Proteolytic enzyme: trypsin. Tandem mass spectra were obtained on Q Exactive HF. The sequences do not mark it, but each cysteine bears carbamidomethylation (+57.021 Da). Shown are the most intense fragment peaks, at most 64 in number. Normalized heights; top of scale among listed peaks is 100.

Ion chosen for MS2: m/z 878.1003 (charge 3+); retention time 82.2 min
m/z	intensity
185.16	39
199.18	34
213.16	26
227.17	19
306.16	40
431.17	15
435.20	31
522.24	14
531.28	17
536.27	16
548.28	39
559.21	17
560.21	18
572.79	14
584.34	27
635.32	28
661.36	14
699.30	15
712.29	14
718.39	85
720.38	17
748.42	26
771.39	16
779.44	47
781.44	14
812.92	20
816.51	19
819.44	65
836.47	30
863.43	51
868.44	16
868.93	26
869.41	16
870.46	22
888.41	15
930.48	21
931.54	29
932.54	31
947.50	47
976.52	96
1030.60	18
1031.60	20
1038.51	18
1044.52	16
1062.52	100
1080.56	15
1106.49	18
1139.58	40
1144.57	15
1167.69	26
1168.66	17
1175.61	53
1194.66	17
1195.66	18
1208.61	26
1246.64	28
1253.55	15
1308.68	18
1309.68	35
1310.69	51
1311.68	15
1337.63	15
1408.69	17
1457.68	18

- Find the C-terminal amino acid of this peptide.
  That is arginine (R).

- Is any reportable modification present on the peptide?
  No, none to report.

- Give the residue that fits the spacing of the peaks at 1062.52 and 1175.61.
  Observed difference: 113.09. Matching residue: leucine or isoleucine (L/I). Residue mass: 113.08.

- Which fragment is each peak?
  1062.52 = y9, 976.52 = b10, 718.39 = y6, 819.44 = y7, 1175.61 = y10, 863.43 = b9, 947.50 = y8, 306.16 = y2, 1139.58 = b11, 548.28 = y4, 199.18 = int. II-CO, 435.20 = y3, 635.32 = b7, 1246.64 = y11, 1208.61 = b12-H2O, 227.17 = int. II, 1457.68 = b14, 1044.52 = y9-H2O, 661.36 = y5, 522.24 = b6

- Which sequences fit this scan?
  1) AAANGHIIDIYSCALDQTGLLEMR, probability 99%

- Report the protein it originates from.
  Protein transport protein SEC23 (100114786, A0A7M7GDQ9), residues 340 to 363.

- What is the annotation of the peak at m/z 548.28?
  m/z 548.28 is y4: the last 4 residues (LEMR), charge 1+.